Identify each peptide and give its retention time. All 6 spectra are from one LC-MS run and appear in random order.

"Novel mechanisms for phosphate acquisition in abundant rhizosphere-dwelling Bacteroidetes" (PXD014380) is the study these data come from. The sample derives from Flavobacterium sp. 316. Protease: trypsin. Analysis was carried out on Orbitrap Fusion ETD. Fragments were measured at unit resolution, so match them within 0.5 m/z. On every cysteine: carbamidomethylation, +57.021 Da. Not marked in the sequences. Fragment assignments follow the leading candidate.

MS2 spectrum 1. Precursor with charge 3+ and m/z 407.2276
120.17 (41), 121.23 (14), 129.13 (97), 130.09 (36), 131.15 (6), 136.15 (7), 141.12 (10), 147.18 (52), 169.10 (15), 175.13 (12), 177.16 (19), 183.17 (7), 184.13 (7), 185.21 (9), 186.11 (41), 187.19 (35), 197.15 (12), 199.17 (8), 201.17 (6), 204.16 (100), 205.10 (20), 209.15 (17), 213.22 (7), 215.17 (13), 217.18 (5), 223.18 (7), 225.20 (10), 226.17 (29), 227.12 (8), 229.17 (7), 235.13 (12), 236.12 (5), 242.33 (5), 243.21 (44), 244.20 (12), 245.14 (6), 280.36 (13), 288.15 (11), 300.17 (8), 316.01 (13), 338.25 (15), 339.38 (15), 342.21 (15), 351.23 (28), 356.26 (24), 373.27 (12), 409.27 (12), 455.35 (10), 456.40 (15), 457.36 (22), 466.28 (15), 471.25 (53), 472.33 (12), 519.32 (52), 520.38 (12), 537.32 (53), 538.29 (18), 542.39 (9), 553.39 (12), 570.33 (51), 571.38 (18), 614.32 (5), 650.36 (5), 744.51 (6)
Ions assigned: y1 at 147.18 | y2 at 204.16 | y3 at 351.23 | y6 at 650.36 | y10²⁺ at 553.39 | b2 at 243.21 | b3 at 356.26 | b4 at 471.25 | b5 at 570.33 | b6²⁺ at 342.21 | y1-H2O at 129.13 | y2-H2O at 186.11 | b2-H2O at 225.20 | b2-NH3 at 226.17 | b3-H2O at 338.25 | a2 at 215.17 | y5 or b10²⁺ at 537.32 | imm. F at 120.17 | b4 M+1 at 472.33 | b5 M+1 at 571.38
Top candidate: NKIDVIEGFGK
Assignment confidence: 99%
Retention time: 38.1 min

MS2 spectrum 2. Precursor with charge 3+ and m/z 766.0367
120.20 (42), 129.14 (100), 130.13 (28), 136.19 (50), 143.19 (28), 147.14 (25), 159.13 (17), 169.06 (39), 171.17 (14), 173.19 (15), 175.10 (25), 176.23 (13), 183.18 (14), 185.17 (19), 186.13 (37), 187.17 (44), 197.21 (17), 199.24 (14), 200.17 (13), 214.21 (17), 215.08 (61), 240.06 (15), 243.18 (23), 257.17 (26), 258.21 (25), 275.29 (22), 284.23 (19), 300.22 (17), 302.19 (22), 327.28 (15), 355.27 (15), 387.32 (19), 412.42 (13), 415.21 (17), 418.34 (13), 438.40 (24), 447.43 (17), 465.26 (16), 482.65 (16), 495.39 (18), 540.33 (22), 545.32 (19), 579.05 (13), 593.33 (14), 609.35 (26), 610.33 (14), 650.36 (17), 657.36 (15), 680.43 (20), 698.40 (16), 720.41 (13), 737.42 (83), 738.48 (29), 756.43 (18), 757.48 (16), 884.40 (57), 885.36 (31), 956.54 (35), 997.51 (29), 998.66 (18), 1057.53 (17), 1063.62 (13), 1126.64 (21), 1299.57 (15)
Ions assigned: y1 at 147.14 | y2 at 275.29 | y3 at 438.40 | y4 at 495.39 | y5 at 609.35 | y6 at 680.43 | y7 at 737.42 | y8 at 884.40 | y9 at 997.51 | y10 at 1126.64 | b2 at 215.08 | b3 at 302.19 | b4 at 465.26 | b5 at 593.33 | b6 at 756.43 | b9 at 1057.53 | b11 at 1299.57 | b11²⁺ at 650.36 | y1-H2O at 129.14 | y2-H2O at 257.17 | y7-NH3 at 720.41 | b2-H2O at 197.21 | b3-H2O at 284.23 | a2 at 187.17 | imm. F at 120.20 | imm. Y at 136.19 | y5 M+1 at 610.33 | y7 M+1 at 738.48 | y8 M+1 at 885.36 | y9 M+1 at 998.66
Top candidate: VDSYKYPM(ox)GLELFGANGYQK
Assignment confidence: 99%
Retention time: 45.3 min

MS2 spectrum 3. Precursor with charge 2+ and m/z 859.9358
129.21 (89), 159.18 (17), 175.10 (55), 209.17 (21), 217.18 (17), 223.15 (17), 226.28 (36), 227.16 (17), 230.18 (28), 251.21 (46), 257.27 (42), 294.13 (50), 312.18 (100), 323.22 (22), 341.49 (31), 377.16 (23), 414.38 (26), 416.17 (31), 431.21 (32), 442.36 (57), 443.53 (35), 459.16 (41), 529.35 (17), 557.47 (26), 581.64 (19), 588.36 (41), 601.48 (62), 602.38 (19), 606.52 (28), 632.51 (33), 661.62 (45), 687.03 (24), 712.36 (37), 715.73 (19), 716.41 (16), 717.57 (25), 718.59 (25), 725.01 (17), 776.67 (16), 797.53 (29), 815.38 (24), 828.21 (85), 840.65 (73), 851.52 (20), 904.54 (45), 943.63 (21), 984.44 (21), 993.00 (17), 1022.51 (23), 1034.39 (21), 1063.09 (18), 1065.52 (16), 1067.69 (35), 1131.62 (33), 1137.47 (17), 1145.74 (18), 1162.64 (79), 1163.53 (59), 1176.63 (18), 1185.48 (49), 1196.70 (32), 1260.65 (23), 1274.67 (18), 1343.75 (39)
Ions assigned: y8 at 904.54 | y10 at 1131.62 | y11 at 1260.65 | b3 at 312.18 | b4 at 459.16 | b5 at 588.36 | b6 at 716.41 | b7 at 815.38 | b8 at 943.63 | b3-H2O at 294.13 | a4 at 431.21 | y1 or b2 at 175.10
Top candidate: SSHFEKVQGVNAM(ox)IR
Assignment confidence: 99%
Retention time: 30.8 min

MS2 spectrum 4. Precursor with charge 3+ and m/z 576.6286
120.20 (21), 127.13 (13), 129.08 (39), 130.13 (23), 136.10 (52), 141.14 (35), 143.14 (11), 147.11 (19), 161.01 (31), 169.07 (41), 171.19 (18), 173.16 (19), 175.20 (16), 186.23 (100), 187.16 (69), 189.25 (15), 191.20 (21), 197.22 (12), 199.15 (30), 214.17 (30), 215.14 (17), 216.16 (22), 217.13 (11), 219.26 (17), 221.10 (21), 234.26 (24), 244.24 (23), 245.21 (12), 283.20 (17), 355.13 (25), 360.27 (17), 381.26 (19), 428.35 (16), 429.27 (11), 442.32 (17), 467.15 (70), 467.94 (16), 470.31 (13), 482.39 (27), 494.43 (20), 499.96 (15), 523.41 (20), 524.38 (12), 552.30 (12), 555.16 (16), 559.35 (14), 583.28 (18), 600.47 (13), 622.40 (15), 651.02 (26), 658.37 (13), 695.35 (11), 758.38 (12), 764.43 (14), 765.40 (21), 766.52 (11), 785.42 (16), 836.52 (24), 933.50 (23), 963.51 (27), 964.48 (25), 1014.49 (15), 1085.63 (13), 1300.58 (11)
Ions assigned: y1 at 147.11 | y3 at 360.27 | y4 at 523.41 | y5 at 622.40 | y6 at 785.42 | y8 at 1014.49 | y9 at 1085.63 | y10²⁺ at 600.47 | y11 at 1300.58 | y11²⁺ at 651.02 | y13²⁺ at 758.38 | b2 at 214.17 | b4 at 428.35 | y1-H2O at 129.08 | a2 at 186.23 | imm. Y at 136.10
Top candidate: NVTITNANDYVYGRK
Assignment confidence: 99%
Retention time: 35.7 min

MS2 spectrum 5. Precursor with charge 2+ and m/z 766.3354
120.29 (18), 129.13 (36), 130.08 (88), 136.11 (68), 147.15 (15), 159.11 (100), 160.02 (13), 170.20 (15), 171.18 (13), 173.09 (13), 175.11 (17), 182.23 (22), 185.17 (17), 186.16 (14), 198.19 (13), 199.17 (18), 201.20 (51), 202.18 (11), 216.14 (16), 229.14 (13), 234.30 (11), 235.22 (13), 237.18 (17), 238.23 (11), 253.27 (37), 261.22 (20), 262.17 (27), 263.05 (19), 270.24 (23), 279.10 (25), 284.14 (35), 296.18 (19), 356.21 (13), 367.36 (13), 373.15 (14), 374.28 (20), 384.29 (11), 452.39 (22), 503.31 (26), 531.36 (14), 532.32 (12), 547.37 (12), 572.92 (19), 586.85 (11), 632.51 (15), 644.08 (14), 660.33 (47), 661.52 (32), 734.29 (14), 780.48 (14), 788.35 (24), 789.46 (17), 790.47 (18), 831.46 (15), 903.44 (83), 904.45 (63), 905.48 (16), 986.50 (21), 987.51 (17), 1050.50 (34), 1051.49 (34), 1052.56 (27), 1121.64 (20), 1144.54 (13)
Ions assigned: y1 at 182.23 | y2 at 296.18 | b2 at 270.24 | b3 at 384.29 | b4 at 531.36 | b5 at 660.33 | b6 at 788.35 | b7 at 903.44 | b7²⁺ at 452.39 | b8 at 1050.50 | y2-NH3 at 279.10 | b2-NH3 at 253.27 | a3 at 356.21 | a4 at 503.31 | imm. Y at 136.11 | imm. W at 159.11
Top candidate: IRNFEQDM(ox)WNY
Assignment confidence: 99%
Retention time: 41.8 min

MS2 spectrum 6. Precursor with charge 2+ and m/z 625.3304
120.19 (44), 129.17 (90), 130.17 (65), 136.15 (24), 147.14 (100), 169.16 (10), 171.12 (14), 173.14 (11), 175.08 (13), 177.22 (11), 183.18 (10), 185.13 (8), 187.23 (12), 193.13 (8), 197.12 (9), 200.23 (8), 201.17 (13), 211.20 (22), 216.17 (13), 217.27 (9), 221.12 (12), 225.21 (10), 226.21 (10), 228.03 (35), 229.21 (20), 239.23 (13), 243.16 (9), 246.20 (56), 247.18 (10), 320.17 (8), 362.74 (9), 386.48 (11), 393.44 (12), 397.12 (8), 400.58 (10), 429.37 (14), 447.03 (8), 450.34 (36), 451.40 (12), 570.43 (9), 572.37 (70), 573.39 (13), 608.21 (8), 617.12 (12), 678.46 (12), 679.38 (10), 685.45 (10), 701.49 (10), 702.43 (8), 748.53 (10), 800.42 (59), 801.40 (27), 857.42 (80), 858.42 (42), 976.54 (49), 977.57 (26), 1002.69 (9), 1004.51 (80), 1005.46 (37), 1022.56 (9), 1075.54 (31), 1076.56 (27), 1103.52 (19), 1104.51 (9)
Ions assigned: y1 at 147.14 | y2 at 246.20 | y4 at 450.34 | y6 at 678.46 | y10 at 1022.56 | b2 at 228.03 | b6 at 572.37 | b7 at 685.45 | b8 at 800.42 | b9 at 857.42 | b10 at 1004.51 | b11 at 1103.52 | y1-H2O at 129.17 | b2-NH3 at 211.20 | a2 at 200.23 | a5 or b9²⁺ at 429.37 | imm. F at 120.19 | y4 M+1 at 451.40 | b6 M+1 at 573.39 | b8 M+1 at 801.40 | b9 M+1 at 858.42 | b10 M+1 at 1005.46 | b11 M+1 at 1104.51
Top candidate: ARASADLDGFVK
Assignment confidence: 99%
Retention time: 35.2 min